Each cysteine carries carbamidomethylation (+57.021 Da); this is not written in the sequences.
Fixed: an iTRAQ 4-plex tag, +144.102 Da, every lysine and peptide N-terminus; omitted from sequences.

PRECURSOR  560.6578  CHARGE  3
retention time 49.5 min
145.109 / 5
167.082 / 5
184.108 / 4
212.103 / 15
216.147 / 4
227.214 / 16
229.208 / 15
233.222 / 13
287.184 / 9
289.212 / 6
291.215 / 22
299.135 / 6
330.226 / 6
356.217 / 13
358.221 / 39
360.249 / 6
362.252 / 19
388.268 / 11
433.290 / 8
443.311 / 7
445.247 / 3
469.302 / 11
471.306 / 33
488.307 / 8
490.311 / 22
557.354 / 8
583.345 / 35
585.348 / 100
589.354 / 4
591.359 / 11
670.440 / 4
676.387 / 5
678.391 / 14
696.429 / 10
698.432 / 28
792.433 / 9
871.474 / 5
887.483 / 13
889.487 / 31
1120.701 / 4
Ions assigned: none
Ranking: unassigned

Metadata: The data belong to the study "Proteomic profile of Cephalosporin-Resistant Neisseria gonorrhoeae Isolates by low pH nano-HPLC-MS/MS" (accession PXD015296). Material from Neisseria gonorrhoeae was analysed. Sample details: material: cells; medium: GC agar; time: 20 h growth; extract: whole-cell lysate, tryptic peptides; itraq channels: reference strain ATCC 49226 (114) and three cephalosporin-resistant clinical isolates (115, 116, 117). The protease here was trypsin. The instrument used was Q Exactive.